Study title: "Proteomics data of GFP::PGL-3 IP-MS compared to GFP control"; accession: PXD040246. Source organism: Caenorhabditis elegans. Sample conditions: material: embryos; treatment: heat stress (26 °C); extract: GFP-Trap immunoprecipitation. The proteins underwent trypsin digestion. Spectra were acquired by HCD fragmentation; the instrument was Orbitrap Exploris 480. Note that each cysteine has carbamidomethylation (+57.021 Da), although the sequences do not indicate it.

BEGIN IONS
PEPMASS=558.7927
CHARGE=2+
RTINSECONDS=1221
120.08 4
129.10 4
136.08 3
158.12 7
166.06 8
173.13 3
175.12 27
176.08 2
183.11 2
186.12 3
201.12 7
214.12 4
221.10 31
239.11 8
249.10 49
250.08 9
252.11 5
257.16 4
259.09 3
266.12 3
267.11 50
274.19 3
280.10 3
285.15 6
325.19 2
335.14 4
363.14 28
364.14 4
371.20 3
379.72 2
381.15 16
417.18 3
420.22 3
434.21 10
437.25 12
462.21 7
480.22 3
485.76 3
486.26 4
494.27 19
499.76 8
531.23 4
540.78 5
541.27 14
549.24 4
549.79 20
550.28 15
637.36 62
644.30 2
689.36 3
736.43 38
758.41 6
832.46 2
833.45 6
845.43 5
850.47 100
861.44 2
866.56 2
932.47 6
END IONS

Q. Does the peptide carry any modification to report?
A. No.

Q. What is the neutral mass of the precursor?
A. In daltons, 1115.571, from (m/z − 1.00728) × 2.

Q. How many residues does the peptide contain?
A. Number of residues: 9.

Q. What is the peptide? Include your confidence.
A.
1. EHNVSIYVR (prob. 0.99)

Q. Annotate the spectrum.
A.
ion	m/z
immonium Y	136.08
int SI-CO	173.13
y1	175.12
int SI-H2O	183.11
int NV-CO	186.12
int SI	201.12
int NV	214.12
a2	239.11
b2-H2O	249.10
int HN	252.11
y2-NH3	257.16
b2	267.11
y2	274.19
b3-H2O	363.14
b3	381.15
y3-NH3	420.22
y3	437.25
b4-H2O	462.21
b4	480.22
y8-NH3^2	485.76
y8^2	494.27
b5-H2O	549.24
precursor-H2O^2	549.79
precursor-NH3^2	550.28
y5	637.36
y6	736.43
y7-H2O	832.46
y7	850.47

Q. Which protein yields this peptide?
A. ATP-citrate synthase (acly-2, P90731), residues 382 to 390.

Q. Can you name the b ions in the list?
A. b2, b3 and b4.

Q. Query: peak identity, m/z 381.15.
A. The peak at m/z 381.15 is the ion b3, which here means the first 3 residues (EHN), charge 1+.

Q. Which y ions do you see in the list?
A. y1, y2, y3, y5, y6, y7 and y8.